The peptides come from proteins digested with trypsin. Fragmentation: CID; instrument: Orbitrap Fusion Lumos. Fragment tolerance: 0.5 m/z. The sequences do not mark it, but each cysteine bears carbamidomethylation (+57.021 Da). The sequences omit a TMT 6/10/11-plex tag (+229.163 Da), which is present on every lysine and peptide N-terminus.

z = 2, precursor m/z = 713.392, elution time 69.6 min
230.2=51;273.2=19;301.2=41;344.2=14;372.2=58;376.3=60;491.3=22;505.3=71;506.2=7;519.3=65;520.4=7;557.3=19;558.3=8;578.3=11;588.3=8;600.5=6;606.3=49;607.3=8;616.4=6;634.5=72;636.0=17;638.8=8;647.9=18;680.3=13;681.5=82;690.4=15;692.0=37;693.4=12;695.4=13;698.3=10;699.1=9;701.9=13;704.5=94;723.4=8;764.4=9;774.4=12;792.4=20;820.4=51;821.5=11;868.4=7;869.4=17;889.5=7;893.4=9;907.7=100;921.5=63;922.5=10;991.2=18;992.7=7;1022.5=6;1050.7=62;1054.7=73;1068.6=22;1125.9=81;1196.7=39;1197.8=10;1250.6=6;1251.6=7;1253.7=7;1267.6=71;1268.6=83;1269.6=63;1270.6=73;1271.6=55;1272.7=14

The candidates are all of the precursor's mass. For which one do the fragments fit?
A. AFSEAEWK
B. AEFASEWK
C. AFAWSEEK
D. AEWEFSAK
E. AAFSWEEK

E fits best. In terms of matched b and y ions, the counts are 4 for A, 5 for B, 10 for C, 6 for D and 14 for E.

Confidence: almost certain
Fragment ions: 704.5 -> parent-H2O 2+, 1054.7 -> y6, 634.5 -> y3, 505.3 -> y2, 519.3 -> b3, 921.5 -> b6, 376.3 -> y1, 372.2 -> b2, 820.4 -> y4, 606.3 -> b4, 301.2 -> b1, 491.3 -> a3, 792.4 -> b5, 273.2 -> a1, 344.2 -> a2, 774.4 -> b5-H2O, 821.5 -> y4 M+1, 578.3 -> a4, 922.5 -> b6 M+1, 764.4 -> a5, 588.3 -> b4-H2O, 607.3 -> b4 M+1, 520.4 -> b3 M+1, 506.2 -> y2 M+1, 889.5 -> y5-H2O, 616.4 -> y3-H2O, 1022.5 -> a7